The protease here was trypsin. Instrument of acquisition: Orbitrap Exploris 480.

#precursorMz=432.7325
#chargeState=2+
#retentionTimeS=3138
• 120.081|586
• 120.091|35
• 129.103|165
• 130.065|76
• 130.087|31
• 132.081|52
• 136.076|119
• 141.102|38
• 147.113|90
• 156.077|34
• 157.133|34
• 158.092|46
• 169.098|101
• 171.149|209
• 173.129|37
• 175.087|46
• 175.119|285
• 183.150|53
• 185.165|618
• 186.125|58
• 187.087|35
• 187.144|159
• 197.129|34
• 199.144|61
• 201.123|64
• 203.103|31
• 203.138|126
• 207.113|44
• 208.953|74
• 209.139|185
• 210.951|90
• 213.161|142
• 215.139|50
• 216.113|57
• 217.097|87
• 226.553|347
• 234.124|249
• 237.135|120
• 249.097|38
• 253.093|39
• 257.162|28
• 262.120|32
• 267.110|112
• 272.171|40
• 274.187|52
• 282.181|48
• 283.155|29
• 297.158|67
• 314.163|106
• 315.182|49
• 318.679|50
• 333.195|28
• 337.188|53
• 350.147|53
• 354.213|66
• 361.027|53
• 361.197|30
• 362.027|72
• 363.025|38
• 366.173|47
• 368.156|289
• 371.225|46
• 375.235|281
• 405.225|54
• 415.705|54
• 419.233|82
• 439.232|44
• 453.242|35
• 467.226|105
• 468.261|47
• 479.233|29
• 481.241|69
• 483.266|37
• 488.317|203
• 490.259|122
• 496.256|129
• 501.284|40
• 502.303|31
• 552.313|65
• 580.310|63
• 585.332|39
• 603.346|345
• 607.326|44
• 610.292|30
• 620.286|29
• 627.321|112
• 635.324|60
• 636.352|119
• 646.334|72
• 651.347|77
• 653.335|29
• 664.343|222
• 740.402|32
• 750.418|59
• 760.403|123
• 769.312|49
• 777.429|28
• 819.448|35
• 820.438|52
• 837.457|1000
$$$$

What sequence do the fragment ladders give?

The precursor's neutral mass is 863.450 Da, given m/z 432.7325 and charge 2+.

The y-ion series, read from the C-terminus, with a start of 19.018 (water plus a proton):
y1 175.119: +156.101 = R
y2 274.187: +99.068 = V
y3 375.235: +101.048 = T
y4 488.317: +113.082 = L/I
y5 603.346: +115.029 = D
y6 750.418: +147.072 = F
Last y ion to whole peptide (MH+): 114.04 = N

Match: NFDLTVR, calculated mass 863.450 Da. The masses do not tell L from I, so that choice is not read from the ladders.

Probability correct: 99%
Labelled peaks:
y1: 175.119
y2: 274.187
y3: 375.235
y4: 488.317
y5: 603.346
y6: 750.418
b2: 262.120
y1-NH3: 158.092
y2-NH3: 257.162
y5-H2O: 585.332
a2: 234.124
imm. F: 120.081